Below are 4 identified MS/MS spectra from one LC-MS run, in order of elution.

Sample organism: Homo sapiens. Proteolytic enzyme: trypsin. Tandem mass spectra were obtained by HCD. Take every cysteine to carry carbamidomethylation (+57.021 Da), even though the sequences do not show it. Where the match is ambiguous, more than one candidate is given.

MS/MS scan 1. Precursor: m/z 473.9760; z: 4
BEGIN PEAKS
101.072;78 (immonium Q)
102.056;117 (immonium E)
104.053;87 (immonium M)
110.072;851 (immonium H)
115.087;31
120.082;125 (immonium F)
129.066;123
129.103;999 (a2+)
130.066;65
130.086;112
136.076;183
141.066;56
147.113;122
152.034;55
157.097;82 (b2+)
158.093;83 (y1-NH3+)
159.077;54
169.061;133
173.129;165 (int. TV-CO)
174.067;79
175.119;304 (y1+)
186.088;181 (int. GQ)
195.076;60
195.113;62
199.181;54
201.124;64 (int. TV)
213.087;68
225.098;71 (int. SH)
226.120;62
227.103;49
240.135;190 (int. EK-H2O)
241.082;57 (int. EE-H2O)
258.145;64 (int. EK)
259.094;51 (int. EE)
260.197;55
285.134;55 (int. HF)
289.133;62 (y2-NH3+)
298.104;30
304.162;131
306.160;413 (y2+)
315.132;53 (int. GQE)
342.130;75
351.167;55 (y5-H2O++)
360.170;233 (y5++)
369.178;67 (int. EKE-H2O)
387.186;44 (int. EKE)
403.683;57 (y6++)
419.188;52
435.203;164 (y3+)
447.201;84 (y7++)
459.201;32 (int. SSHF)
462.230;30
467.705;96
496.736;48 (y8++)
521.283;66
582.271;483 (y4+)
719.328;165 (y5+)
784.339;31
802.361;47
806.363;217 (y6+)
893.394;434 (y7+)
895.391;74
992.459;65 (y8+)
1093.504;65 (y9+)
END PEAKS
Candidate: VGQEKEETVSSHFEMR
Probability correct: 99%
Modifications: none; Calculated mass: 1891.8734 Da; Explained intensity: 76%; Species: Homo sapiens

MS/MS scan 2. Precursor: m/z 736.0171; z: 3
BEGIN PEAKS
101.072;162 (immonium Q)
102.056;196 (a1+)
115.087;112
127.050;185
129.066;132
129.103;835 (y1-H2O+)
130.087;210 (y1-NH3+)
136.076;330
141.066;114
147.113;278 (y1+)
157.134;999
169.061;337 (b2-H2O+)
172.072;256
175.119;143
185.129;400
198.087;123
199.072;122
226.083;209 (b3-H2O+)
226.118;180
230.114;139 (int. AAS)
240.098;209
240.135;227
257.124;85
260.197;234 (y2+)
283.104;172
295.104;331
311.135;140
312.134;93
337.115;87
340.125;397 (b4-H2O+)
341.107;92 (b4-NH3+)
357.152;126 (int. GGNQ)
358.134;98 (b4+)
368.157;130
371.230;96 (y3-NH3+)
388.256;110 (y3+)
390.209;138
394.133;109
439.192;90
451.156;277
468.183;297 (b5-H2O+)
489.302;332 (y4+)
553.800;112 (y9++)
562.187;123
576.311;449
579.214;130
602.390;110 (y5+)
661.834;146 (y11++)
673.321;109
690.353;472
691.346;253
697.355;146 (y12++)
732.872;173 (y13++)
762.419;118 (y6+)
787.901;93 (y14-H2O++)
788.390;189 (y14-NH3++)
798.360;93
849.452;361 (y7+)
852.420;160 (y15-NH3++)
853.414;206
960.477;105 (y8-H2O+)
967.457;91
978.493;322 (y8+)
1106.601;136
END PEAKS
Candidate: EGGNQQQAASEKESCITQLK
Probability correct: 99%
Modifications: only the fixed ones; Calculated mass: 2205.0332 Da; Explained intensity: 46%; Species: Homo sapiens

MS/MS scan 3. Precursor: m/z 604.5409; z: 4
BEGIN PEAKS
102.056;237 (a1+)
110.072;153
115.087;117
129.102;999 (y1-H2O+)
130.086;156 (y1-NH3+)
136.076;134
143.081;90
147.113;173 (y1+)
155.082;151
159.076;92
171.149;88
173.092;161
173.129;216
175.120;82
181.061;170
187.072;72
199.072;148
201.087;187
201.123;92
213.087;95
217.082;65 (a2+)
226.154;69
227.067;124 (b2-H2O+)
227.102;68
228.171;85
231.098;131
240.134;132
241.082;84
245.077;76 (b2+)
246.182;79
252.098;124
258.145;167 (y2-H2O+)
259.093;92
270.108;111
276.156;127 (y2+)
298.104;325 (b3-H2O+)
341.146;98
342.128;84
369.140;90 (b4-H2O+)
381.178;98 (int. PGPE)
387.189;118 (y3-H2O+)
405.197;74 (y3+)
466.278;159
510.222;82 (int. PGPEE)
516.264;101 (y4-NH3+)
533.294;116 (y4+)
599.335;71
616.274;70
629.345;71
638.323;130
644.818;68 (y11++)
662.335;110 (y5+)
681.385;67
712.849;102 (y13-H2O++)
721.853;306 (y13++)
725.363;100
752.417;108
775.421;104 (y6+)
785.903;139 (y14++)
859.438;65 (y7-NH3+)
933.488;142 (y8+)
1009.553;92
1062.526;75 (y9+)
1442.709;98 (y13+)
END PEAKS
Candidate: EDAAEETVKPGPEEGTLEKEEK
Probability correct: 99%
Modifications: none; Calculated mass: 2414.1337 Da; Explained intensity: 52%; Species: Homo sapiens

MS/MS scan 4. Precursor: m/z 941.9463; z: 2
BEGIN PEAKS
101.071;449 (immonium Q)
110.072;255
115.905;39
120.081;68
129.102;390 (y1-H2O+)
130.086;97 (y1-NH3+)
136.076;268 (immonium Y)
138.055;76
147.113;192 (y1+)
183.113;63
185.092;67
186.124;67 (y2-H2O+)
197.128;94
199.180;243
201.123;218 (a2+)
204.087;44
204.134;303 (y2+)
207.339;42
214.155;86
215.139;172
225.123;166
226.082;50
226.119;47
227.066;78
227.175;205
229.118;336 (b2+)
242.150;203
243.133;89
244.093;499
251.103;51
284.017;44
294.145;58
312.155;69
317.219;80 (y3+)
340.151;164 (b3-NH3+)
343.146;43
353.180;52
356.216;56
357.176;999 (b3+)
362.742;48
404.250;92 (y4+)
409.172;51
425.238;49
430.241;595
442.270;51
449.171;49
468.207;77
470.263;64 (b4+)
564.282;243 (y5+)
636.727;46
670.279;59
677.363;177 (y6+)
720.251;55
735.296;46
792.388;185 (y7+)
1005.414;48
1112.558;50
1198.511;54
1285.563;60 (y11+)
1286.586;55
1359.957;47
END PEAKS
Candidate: IDQLQSDYQDLCSIGK
Probability correct: 99%
Modifications: only the fixed ones; Calculated mass: 1881.8778 Da; Explained intensity: 50%; Species: Homo sapiens